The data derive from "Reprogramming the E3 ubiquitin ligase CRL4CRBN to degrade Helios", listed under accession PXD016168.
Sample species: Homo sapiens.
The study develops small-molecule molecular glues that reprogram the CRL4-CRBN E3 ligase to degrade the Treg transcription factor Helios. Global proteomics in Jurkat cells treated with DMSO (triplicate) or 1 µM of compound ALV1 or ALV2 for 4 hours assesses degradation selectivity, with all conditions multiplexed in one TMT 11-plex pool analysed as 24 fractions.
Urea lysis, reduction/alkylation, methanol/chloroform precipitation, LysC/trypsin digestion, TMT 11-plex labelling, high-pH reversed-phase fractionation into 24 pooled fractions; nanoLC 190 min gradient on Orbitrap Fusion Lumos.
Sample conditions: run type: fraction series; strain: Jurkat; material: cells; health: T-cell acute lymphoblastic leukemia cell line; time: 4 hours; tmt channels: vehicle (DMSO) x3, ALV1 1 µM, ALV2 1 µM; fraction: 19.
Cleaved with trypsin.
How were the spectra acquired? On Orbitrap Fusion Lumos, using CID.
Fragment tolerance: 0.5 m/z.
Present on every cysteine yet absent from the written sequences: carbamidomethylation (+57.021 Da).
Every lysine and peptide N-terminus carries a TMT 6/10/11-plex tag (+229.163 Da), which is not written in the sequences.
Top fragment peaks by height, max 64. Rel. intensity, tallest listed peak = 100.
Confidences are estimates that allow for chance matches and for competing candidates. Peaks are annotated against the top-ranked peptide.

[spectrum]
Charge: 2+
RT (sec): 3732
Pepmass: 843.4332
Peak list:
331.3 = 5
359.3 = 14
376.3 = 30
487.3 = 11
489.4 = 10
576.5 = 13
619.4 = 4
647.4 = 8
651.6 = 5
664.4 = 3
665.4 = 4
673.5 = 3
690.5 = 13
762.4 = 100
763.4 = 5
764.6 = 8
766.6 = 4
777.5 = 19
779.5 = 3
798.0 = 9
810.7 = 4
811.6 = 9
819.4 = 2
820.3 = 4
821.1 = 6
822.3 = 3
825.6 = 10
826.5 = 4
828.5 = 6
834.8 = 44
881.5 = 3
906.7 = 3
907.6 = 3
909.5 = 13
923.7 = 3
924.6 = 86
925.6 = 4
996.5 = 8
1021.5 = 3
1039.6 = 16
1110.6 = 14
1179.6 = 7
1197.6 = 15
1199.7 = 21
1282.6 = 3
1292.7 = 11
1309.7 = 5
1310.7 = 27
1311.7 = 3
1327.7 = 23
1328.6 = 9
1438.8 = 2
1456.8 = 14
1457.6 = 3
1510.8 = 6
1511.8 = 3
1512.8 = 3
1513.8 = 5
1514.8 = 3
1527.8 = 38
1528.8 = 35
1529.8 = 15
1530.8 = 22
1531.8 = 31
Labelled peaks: 331.3 a1 | 359.3 b1 | 376.3 y1 | 487.3 b2 | 489.4 y2 | 576.5 y3 | 619.4 a3 | 647.4 b3 | 664.4 y9++ | 673.5 y4-NH3 | 690.5 y4 | 762.4 b4 | 763.4 b4 isotope | 777.5 y5 | 834.8 precursor-H2O++ | 881.5 a5 | 906.7 y6-H2O | 907.6 y6-NH3 | 909.5 b5 | 924.6 y6 | 925.6 y6 isotope | 996.5 b6 | 1021.5 y7-H2O | 1039.6 y7 | 1110.6 b7 | 1179.6 b8-H2O | 1197.6 b8 | 1199.7 y8 | 1282.6 a9 | 1292.7 b9-H2O | 1309.7 y9-H2O | 1310.7 b9 | 1311.7 b9 isotope | 1327.7 y9 | 1328.6 y9 isotope
Suggested sequence: EQCDFSNSLK
Match confidence: almost certain, 99%
Modified residues: only the fixed ones
Error: +1.3 ppm
Explained intensity: 68%
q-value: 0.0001
From protein: RB1-inducible coiled-coil protein 1 (RB1CC1, Q8TDY2)
Position in protein: 829-838
Protein's organism: Homo sapiens
Order not shown by the fragments: none